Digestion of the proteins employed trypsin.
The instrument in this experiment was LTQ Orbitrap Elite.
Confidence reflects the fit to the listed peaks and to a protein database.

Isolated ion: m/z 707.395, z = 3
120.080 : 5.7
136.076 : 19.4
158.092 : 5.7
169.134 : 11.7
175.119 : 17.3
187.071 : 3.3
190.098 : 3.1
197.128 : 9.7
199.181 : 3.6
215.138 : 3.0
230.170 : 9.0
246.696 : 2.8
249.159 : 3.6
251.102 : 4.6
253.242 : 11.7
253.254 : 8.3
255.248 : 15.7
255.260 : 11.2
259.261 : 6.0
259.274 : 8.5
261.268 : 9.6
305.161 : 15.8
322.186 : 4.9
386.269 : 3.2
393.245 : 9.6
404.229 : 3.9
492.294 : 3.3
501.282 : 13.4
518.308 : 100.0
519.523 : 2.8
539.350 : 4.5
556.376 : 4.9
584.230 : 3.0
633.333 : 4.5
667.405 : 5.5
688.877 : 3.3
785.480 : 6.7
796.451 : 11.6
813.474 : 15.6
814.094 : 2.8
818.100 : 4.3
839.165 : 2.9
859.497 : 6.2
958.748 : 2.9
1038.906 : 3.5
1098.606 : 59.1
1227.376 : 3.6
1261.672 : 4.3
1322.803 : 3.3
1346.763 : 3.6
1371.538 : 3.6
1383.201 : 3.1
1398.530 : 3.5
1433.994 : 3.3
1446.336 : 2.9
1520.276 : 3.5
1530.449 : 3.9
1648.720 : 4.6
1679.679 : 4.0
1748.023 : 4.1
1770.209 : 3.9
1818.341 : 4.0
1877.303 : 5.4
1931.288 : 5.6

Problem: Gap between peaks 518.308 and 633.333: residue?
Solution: The step is 115.025; aspartate (D) has residue mass 115.027 and matches it.

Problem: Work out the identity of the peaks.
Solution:
y1 +R 175.119
y2 +F 322.186
y4 +PV 518.308
y5 +D 633.333
y7 +LL 859.497
b1 +(tmt)-R 386.269
b3 +IG 556.376
b5 +QE 813.474
b7++ +VA 492.294
b8 +D 1098.606
b9 +Y 1261.672
y1-NH3 158.092
y2-NH3 305.161
y3-NH3 404.229
y4-NH3 501.282
b3-NH3 539.350
b4-NH3 667.405
b5-NH3 796.451
a5 785.480
internal PV-CO 169.134
internal AD 187.071
internal PV 197.128
imm(F) 120.080
imm(Y) 136.076
tag ion 230.170

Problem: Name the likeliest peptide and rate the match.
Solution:
  (tmt)-RIGQEVADYLLDPVFR [99%]

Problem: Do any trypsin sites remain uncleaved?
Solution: Yes; the enzyme missed 1, after R1.

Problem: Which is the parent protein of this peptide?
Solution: Protoporphyrinogen oxidase (MGAL_10B002553, A0A8B6GG85), residues 156 to 171.